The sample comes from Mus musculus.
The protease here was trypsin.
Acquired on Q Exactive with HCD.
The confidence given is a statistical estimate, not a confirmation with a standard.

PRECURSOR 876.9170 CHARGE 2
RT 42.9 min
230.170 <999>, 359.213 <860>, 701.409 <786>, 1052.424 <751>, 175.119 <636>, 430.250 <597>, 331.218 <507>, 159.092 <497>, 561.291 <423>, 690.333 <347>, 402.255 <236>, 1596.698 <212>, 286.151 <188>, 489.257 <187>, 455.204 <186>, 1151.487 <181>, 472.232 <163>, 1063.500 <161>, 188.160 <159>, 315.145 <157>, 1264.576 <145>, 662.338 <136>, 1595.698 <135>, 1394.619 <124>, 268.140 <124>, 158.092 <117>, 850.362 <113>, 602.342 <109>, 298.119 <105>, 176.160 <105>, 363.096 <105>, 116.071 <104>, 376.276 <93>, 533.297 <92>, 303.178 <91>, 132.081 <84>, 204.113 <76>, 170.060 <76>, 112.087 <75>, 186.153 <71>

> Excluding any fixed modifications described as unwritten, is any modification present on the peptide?
Yes, this peptide carries a TMT 6/10/11-plex tag on the N-terminus and carbamidomethylation on C5.

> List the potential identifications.
(+229.16)-EAMEC(+57.02)SDVIWQR (high)

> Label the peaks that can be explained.
112.087,imm. R-NH3
158.092,y1-NH3
159.092,imm. W
175.119,y1
230.170,intact tag
286.151,y2-NH3
303.178,y2
315.145,WQ internal
331.218,a1
359.213,b1
363.096,C(+57.02)SD internal
402.255,a2
430.250,b2
472.232,y3-NH3
489.257,y3
533.297,a3
561.291,b3
602.342,y4
662.338,a4
690.333,b4
701.409,y5
850.362,b5
1052.424,b7
1063.500,y8
1151.487,b8
1264.576,b9
1394.619,y11

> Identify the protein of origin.
LanC-like protein 2 (Lancl2, Q9JJK2), residues 346 to 357.

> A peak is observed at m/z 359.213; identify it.
The ion b1 accounts for m/z 359.213: the first residue (E), charge 1+.

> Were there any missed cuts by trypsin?
No.